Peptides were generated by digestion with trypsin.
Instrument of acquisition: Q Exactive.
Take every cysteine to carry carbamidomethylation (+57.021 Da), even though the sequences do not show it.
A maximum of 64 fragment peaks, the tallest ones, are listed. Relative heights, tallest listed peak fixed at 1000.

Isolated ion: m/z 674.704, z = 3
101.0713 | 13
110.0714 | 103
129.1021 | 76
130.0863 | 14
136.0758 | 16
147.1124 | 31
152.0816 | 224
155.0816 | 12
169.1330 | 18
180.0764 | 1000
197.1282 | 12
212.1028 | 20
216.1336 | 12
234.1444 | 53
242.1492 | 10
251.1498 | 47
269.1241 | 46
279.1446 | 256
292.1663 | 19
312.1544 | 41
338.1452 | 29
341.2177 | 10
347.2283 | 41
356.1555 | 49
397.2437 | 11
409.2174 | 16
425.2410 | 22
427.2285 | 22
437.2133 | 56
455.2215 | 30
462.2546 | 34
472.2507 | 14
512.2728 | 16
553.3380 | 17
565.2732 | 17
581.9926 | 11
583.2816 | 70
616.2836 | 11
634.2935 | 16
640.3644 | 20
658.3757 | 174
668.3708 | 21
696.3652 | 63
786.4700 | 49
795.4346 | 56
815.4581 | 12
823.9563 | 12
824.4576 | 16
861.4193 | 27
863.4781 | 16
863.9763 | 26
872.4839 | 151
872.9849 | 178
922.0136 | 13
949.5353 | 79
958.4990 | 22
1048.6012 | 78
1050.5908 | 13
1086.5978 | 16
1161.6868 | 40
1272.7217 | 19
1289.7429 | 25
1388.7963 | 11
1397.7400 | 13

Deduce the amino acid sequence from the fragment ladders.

Precursor (3+) at m/z 674.704: neutral mass 2021.090 Da.

Reading the y ions from the C-terminus, with water plus a proton (19.018) as the start:
y1 147.1124: +128.0946 = K
y2 234.1444: +87.0320 = S
y3 347.2283: +113.0839 = L/I
y4 462.2546: +115.0263 = D
y6 658.3757: +196.1211 = a gap, perhaps P + V
y7 786.4700: +128.0943 = K
y8 949.5353: +163.0653 = Y
y9 1048.6012: +99.0659 = V
y10 1161.6868: +113.0856 = L/I
y11 1289.7429: +128.0561 = Q
Last y ion to whole peptide (MH+): 732.35 = residues left unassigned

From a start of one proton (1.007), the b ions read from the N-terminal end:
b1 180.0764: +179.0691 = H with the terminal +42.01
b2 279.1446: +99.0682 = V
b(n) 634.2935: +355.1489 = residues left unassigned
b(n) 861.4193: +227.1258 = a gap, perhaps A + R, or L/I + N, or Q + V

Between the cleavages of b 634.2935 and y 1289.7429, by the precursor mass: 99.07 = V

Sequence with mass gaps: (ac)-HV(355.1489 Da)VQLVYK(196.1211 Da)DLSK. L is written for L/I.

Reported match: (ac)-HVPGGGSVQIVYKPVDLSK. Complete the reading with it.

- PGGGS: calculated 355.149, observed 355.1489
- PV: calculated 196.121, observed 196.1211
The whole peptide comes to 2021.095 Da, against 2021.090 measured.

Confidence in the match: probable
Annotated peaks: b1 (180.0764), b2 (279.1446), a1 (152.0816), y17(2+) iso1 (872.9849), y6 (658.3757), y17(2+) (872.4839), immonium H (110.0714), y8 (949.5353), y9 (1048.6012), y1-18 (129.1021), y2 (234.1444), y7 (786.4700), internal-PGGGS (356.1555), a2 (251.1498), internal-PGGG (269.1241), internal-PVD (312.1544), y3 (347.2283), y10 (1161.6868), y4 (462.2546), y1 (147.1124), internal-PGGGSV (455.2215), b9 (861.4193), y17-17(2+) (863.9763), y11 (1289.7429), internal-PVDL (425.2410), y6-18 (640.3644), internal-PGG (212.1028), y11-17 (1272.7217), internal-YK (292.1663), internal-VP-28 (169.1330), immonium Y (136.0758), y16(2+) iso1 (824.4576), b7 (634.2935), internal-PVDLS (512.2728), y17-18(2+) (863.4781), y1-17 (130.0863), immonium Q (101.0713), y18(2+) (922.0136), y2-18 (216.1336), internal-PG (155.0816), internal-VP (197.1282), y16(2+) (823.9563), y17(3+) (581.9926), b7-18 (616.2836), internal-QI (242.1492), internal-VQI (341.2177)